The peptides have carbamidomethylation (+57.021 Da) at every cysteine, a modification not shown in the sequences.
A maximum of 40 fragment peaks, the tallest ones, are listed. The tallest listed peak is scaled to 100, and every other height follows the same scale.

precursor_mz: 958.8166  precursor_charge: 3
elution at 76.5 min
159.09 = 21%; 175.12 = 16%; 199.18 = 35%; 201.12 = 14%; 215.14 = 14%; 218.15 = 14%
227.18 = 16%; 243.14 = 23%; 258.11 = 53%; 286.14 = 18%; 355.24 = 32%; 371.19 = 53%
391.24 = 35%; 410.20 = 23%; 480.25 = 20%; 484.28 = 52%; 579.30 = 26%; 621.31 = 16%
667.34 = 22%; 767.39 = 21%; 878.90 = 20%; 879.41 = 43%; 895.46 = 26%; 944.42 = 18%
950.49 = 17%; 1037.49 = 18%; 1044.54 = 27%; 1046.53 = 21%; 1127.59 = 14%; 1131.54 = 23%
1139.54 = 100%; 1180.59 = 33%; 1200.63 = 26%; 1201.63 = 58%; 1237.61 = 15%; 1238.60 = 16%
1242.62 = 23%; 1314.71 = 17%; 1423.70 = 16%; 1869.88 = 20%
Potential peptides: {"LIQELPPTNPNSFWSIASYHGMPFK": "highly likely"}
Calculated monoisotopic mass: 2873.4211 Da | Mass error: +2.4 ppm | Intensity explained: 61% | Bonds covered: 10 of 24 | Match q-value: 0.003
Fragment ions:
159.09 = 21% W immonium; 175.12 = 16% ?; 199.18 = 35% a2; 201.12 = 14% int. SI; 215.14 = 14% int. EL-28; 218.15 = 14% ?
227.18 = 16% b2; 243.14 = 23% int. EL; 258.11 = 53% int. QE; 286.14 = 18% ?; 355.24 = 32% b3; 371.19 = 53% int. IQE
391.24 = 35% y3; 410.20 = 23% int. PPTN; 480.25 = 20% ?; 484.28 = 52% b4; 579.30 = 26% y5; 621.31 = 16% int. PPTNPN
667.34 = 22% ?; 767.39 = 21% ?; 878.90 = 20% ?; 879.41 = 43% y7; 895.46 = 26% ?; 944.42 = 18% ?
950.49 = 17% ?; 1037.49 = 18% y9; 1044.54 = 27% ?; 1046.53 = 21% ?; 1127.59 = 14% ?; 1131.54 = 23% ?
1139.54 = 100% y20^2; 1180.59 = 33% ?; 1200.63 = 26% b11-17; 1201.63 = 58% ?; 1237.61 = 15% y11; 1238.60 = 16% ?
1242.62 = 23% b22^2; 1314.71 = 17% ?; 1423.70 = 16% y12; 1869.88 = 20% ?

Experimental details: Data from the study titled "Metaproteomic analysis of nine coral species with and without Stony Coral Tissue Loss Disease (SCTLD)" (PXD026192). Protein cleavage by trypsin. The instrument in this experiment was Orbitrap Fusion Lumos.